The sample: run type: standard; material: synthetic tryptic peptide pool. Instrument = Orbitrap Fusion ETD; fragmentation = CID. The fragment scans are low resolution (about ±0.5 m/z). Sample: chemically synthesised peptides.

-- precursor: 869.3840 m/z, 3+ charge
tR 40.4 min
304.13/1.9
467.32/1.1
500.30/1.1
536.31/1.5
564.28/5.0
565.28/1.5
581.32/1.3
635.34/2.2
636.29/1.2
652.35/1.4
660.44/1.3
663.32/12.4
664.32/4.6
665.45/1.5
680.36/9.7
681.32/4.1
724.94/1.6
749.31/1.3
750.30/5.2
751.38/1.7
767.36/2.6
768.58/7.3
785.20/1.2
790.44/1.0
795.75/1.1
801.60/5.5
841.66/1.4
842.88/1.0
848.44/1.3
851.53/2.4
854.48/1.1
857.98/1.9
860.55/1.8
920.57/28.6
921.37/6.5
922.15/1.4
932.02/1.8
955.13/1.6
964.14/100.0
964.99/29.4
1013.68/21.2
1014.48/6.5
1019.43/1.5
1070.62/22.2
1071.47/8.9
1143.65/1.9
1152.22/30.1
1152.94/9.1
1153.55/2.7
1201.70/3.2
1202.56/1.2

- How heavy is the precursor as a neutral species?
  A neutral mass of 2605.130 Da follows from (m/z − 1.00728) × 3.

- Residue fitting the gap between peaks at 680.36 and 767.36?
  For a gap of 87.00, the match is serine (S), with residue mass 87.03.

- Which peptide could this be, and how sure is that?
  GFVYNVSPYMEYHPGGEDELM[Oxidation]R
Assignment confidence: 0.98

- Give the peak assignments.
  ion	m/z
b11-H2O(2+)	635.34
b6-NH3	663.32
b6-NH3 M+1	664.32
b6	680.36
b6 M+1	681.32
b7-NH3	750.30
b7-NH3 M+1	751.38
b7	767.36
y19(3+)	768.58
y20(3+)	801.60
y15(2+)	920.57
y16(2+)	964.14
y17(2+)	1013.68
y18(2+)	1070.62
y19(2+)	1152.22
y20(2+)	1201.70

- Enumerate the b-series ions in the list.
  b6 and b7.

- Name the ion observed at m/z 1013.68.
  The identity of the m/z 1013.68 peak is y17(2+): the last 17 residues (VSPYMEYHPGGEDELMR), charge 2+.

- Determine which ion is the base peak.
  m/z: 964.14 | Ion: y16(2+) | Description: the last 16 residues (SPYMEYHPGGEDELMR), charge 2+